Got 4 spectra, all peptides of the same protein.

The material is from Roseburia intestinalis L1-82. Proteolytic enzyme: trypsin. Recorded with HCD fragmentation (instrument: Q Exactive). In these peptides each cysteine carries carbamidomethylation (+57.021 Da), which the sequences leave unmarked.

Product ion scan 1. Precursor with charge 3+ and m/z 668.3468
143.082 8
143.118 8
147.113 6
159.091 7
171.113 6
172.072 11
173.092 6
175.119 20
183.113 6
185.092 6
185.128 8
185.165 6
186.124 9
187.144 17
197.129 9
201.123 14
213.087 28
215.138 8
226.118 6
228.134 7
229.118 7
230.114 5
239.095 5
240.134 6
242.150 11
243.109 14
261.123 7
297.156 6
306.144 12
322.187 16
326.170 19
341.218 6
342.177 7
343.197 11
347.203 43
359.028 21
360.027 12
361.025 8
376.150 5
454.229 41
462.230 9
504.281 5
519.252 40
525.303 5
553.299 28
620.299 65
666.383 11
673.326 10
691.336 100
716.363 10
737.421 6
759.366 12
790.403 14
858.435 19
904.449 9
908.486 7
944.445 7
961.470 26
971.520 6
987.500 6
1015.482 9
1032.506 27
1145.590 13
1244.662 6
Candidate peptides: {"AAYPDLQVIAGNVATGDATR": "99%"}
Peak annotations: [(143.082, "b2"), (143.118, "int. VA-CO"), (171.113, "int. VA"), (172.072, "int. GN"), (173.092, "int. AT"), (175.119, "y1"), (185.092, "int. PD-CO"), (185.128, "int. IA"), (201.123, "int. DL-CO"), (213.087, "int. PD"), (228.134, "int. QV"), (229.118, "int. DL"), (230.114, "int. ATG"), (242.150, "int. LQ"), (243.109, "int. AGN"), (261.123, "int. YP"), (306.144, "b3"), (326.170, "int. PDL"), (341.218, "int. LQV"), (342.177, "int. AGNV"), (347.203, "y3"), (376.150, "int. YPD"), (454.229, "int. PDLQ"), (462.230, "y4"), (519.252, "y5"), (553.299, "int. PDLQV"), (620.299, "y6"), (666.383, "int. PDLQVI"), (673.326, "y7-H2O"), (691.336, "y7"), (759.366, "b7"), (790.403, "y8"), (858.435, "b8"), (904.449, "y9"), (944.445, "y10-NH3"), (961.470, "y10"), (971.520, "b9"), (1015.482, "y11-NH3"), (1032.506, "y11"), (1145.590, "y12"), (1244.662, "y13")]

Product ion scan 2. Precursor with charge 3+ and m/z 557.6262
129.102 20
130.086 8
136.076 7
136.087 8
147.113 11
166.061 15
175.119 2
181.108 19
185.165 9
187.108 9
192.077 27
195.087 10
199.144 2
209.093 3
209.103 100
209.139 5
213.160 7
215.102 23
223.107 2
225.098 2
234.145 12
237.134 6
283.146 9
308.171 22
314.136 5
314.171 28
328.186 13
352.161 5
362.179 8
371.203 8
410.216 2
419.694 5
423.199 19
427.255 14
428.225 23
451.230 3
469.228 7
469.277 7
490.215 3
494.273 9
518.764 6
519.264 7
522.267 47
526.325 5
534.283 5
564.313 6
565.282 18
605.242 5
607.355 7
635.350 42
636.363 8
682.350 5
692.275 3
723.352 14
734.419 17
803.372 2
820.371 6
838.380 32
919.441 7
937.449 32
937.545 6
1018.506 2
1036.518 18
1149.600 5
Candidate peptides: {"AHVDVIVVDSAHGHSK": "99%"}
Peak annotations: [(129.102, "y1-H2O"), (130.086, "y1-NH3"), (147.113, "y1"), (181.108, "a2"), (185.165, "int. VI-CO"), (187.108, "int. VD-CO"), (195.087, "int. HG"), (199.144, "int. VV"), (209.103, "b2"), (209.139, "int. HV-CO"), (213.160, "int. VI"), (215.102, "int. VD"), (225.098, "int. HS"), (234.145, "y2"), (237.134, "int. HV"), (283.146, "y5++"), (308.171, "b3"), (314.171, "int. VDV"), (328.186, "int. DVI"), (352.161, "int. HVD"), (362.179, "y7++"), (371.203, "y3"), (410.216, "y4-H2O"), (419.694, "y8++"), (423.199, "b4"), (427.255, "int. VDVI"), (428.225, "y4"), (451.230, "int. HVDV"), (469.228, "y9++"), (494.273, "a5"), (518.764, "y10++"), (519.264, "y10++ isotope"), (522.267, "b5"), (565.282, "y5"), (607.355, "a6"), (635.350, "b6"), (682.350, "y13++"), (723.352, "y7"), (734.419, "b7"), (820.371, "y8-H2O"), (838.380, "y8"), (919.441, "y9-H2O"), (937.449, "y9"), (1018.506, "y10-H2O"), (1036.518, "y10"), (1149.600, "y11")]

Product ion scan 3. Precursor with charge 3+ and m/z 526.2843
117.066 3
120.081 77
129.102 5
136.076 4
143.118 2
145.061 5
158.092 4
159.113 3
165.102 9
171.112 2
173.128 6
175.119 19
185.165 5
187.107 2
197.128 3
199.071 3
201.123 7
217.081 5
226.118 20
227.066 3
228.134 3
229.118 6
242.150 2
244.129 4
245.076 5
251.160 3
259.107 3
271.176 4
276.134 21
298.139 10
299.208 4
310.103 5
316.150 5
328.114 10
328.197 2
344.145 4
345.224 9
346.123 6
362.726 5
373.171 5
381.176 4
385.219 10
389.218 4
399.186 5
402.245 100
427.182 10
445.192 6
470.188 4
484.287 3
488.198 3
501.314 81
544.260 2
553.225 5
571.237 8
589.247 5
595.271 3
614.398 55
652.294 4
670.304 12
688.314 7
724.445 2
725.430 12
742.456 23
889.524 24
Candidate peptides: {"GSVEDTVFQLVGGIR": "99%"}
Peak annotations: [(117.066, "a2"), (120.081, "immonium F"), (143.118, "int. GI-CO"), (145.061, "b2"), (158.092, "y1-NH3"), (159.113, "int. SV-CO"), (171.112, "int. GI"), (173.128, "int. TV-CO"), (175.119, "y1"), (187.107, "int. SV"), (199.071, "int. DT-H2O"), (201.123, "int. TV"), (217.081, "int. DT"), (226.118, "b3-H2O"), (227.066, "int. ED-H2O"), (228.134, "int. GGI"), (229.118, "int. VE"), (242.150, "int. QL"), (244.129, "b3"), (245.076, "int. ED"), (251.160, "y5++"), (271.176, "y2-NH3"), (276.134, "int. FQ"), (298.139, "int. SVE-H2O"), (316.150, "int. SVE"), (328.114, "int. EDT-H2O"), (328.197, "y3-NH3"), (344.145, "int. VED"), (345.224, "y3"), (346.123, "int. EDT"), (373.171, "b4"), (385.219, "y4-NH3"), (389.218, "int. FQL"), (402.245, "y4"), (445.192, "int. VEDT"), (470.188, "b5-H2O"), (484.287, "y5-NH3"), (488.198, "b5"), (501.314, "y5"), (571.237, "b6-H2O"), (589.247, "b6"), (614.398, "y6"), (670.304, "b7-H2O"), (688.314, "b7"), (725.430, "y7-NH3"), (742.456, "y7"), (889.524, "y8")]

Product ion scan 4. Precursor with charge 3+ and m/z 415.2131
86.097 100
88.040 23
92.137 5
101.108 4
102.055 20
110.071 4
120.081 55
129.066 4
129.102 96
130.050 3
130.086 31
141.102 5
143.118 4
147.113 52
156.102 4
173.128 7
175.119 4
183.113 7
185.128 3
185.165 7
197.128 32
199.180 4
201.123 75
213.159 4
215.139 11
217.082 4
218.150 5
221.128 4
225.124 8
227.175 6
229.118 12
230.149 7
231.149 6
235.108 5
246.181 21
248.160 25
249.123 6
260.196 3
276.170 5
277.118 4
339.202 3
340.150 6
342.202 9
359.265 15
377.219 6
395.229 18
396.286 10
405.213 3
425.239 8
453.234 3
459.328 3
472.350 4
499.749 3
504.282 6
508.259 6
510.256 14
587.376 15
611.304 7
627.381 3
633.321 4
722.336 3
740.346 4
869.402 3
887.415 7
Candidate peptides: {"DLKFETDFTK": "99%"}
Peak annotations: [(86.097, "immonium L/I"), (88.040, "a1"), (101.108, "immonium K"), (102.055, "immonium E"), (120.081, "immonium F"), (129.102, "y1-H2O"), (130.086, "y1-NH3"), (147.113, "y1"), (201.123, "a2"), (217.082, "int. TD"), (221.128, "int. FT-CO"), (229.118, "b2"), (230.149, "y2-H2O"), (248.160, "y2"), (249.123, "int. FT"), (276.170, "int. KF"), (277.118, "int. FE"), (339.202, "b3-H2O"), (377.219, "y3-H2O"), (395.229, "y3"), (405.213, "int. KFE"), (499.749, "y8-NH3++"), (504.282, "b4"), (508.259, "y8++"), (510.256, "y4"), (611.304, "y5"), (633.321, "b5"), (722.336, "y6-H2O"), (740.346, "y6"), (869.402, "y7-H2O"), (887.415, "y7")]

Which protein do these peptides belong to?
Inosine-5'-monophosphate dehydrogenase (guaB, C7GAD8).

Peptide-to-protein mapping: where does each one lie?
DLKFETDFTK (137-146), AHVDVIVVDSAHGHSK (238-253), AAYPDLQVIAGNVATGDATR (264-283), GSVEDTVFQLVGGIR (421-435).

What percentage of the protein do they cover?
The coverage comes to 61 of 484 residues, or 13%.